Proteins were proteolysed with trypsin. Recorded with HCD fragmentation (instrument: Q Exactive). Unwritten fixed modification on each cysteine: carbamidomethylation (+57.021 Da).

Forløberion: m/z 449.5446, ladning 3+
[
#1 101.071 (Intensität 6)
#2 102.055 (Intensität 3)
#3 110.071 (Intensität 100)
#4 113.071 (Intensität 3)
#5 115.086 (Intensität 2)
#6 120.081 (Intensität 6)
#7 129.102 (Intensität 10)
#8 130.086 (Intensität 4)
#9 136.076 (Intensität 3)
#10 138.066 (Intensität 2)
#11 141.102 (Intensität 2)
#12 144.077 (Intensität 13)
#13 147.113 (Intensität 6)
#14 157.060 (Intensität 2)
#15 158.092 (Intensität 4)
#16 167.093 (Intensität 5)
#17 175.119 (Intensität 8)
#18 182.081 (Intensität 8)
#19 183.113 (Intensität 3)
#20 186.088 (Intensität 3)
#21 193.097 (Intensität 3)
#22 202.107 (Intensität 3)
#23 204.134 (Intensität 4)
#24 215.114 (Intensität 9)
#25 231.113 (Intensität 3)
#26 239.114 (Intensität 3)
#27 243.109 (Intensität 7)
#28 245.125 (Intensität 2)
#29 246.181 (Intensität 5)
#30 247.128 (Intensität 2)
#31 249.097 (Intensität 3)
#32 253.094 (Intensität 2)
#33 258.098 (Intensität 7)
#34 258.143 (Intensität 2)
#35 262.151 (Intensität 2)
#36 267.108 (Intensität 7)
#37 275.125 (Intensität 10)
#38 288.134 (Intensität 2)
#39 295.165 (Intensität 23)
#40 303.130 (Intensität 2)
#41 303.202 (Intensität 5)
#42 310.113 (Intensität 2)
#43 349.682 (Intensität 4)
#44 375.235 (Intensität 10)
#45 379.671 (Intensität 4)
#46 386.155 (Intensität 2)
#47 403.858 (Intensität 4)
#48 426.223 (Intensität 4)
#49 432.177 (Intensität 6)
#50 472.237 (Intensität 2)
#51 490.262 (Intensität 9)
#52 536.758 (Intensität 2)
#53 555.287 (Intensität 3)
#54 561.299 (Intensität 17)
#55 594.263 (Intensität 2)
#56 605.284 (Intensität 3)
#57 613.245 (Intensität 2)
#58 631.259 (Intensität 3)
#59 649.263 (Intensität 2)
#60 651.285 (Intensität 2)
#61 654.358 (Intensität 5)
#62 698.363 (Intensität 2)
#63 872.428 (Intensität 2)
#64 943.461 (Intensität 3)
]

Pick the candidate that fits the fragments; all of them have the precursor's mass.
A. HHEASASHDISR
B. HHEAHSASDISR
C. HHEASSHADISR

The answer is C. Matched b and y ions per candidate: 11 for A, 11 for B and 15 for C.

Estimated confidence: confident
Annotation:
H immonium 110.071
y5 561.299
y3 375.235
b2 275.125
y4 490.262
y1 175.119
internal HE 267.108
y6(2+) 349.682
y11(3+) 403.858
y1-NH3 158.092
b6-H2O 631.259
internal HE-CO 239.114
y11(2+) 605.284
y9 943.461
internal HE-H2O 249.097
E immonium 102.055
y2-NH3 245.125
y6 698.363
y2 262.151
b6 649.263
b3-H2O 386.155
a2 247.128
y8 872.428
y9(2+) 472.237
b2(2+) 138.066
y10(2+) 536.758